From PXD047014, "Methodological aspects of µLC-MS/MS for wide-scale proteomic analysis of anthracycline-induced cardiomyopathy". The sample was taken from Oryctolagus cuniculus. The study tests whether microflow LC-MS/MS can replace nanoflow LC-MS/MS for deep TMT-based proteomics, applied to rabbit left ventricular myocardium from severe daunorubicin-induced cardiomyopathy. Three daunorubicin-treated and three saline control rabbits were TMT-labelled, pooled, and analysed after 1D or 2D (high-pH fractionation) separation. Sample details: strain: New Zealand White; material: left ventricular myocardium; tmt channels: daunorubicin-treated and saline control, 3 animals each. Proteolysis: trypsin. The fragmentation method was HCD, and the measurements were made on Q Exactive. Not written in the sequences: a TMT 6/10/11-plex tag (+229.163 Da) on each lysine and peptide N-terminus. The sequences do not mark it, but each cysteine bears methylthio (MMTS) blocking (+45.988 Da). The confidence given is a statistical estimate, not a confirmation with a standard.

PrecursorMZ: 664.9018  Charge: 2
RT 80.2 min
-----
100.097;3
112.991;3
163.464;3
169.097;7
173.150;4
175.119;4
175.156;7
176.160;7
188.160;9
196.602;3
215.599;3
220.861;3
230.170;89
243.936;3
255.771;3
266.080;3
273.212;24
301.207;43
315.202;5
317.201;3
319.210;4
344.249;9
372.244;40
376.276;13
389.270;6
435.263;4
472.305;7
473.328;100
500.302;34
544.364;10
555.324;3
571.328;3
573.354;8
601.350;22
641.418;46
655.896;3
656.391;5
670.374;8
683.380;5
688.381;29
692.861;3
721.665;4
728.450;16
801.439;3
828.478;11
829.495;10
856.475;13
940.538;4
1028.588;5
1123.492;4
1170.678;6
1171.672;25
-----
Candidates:
1) AAQTSPAPK (99%)
Modified residues: only the fixed ones
Chemical formula: C53[13C]8H103N13[15N]2O17
Theoretical neutral mass: 1327.7865 Da
Mass error: +1.9 ppm
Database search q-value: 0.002
Source protein: ATP synthase subunit beta (ATP5F1B, G1SQA8)
Residues: 47-55
Protein's organism: Oryctolagus cuniculus
Neutral mass: 1327.789 Da
Termini: one end was not made by the enzyme
Order taken from the database: none
Peaks accounted for:
internal PA: 169.097
tag ion: 230.170
a1: 273.212
b1: 301.207
a2: 344.249
b2: 372.244
y1: 376.276
a3: 472.305
y2: 473.328
b3: 500.302
y3: 544.364
a4: 573.354
b4: 601.350
y4: 641.418
prec-H2O²⁺: 655.896
prec-NH3²⁺: 656.391
b5-H2O: 670.374
b5: 688.381
y5: 728.450
a7: 828.478
y6: 829.495
b7: 856.475
y7-NH3: 940.538
y8: 1028.588